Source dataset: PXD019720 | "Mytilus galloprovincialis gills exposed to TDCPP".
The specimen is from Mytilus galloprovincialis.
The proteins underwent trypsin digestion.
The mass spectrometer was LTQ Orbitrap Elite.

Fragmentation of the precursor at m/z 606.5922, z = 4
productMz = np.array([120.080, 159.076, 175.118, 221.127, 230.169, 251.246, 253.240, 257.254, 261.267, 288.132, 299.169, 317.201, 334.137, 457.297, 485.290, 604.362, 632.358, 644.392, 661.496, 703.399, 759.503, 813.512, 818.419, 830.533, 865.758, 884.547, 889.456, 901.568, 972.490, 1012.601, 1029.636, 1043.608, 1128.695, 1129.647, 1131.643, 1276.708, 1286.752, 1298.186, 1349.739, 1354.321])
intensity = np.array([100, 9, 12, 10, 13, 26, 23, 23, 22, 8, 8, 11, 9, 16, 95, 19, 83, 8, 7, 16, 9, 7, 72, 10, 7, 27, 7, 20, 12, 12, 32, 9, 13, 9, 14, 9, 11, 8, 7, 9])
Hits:
1. [+229.1629]-SPAFADATFSAVQAALNK[+229.1629]R | very strong, 99%
Modified residues: a TMT 6/10/11-plex tag on the N-terminus and a TMT 6/10/11-plex tag on K18; Formula: C103[13C]8H177N27[15N]2O31; Calculated monoisotopic mass: 2422.3374 Da; Matched intensity: 76%; Cleavages seen: 13 of 18; Observed mass: 2422.340 Da; Stretches of unproven order: P2-A3, T8-F9, S10-A11, L16-K18
Marked peaks:
175.118  y1 +R
759.503  y4 +LNK[+229.1629]
830.533  y5 +A
901.568  y6 +A
1029.636  y7 +Q
1128.695  y8 +V
1286.752  y10 +SA
317.201  b1 +[+229.1629]-S
485.290  b3 +PA
632.358  b4 +F
703.399  b5 +A
818.419  b6 +D
889.456  b7 +A
813.512  y5-NH3
884.547  y6-NH3
1012.601  y7-NH3
972.490  b8-H2O
457.297  a3
604.362  a4
159.076  int(SA)
299.169  int(AVQ)
334.137  int(FAD)
120.080  F immonium
230.169  intact tag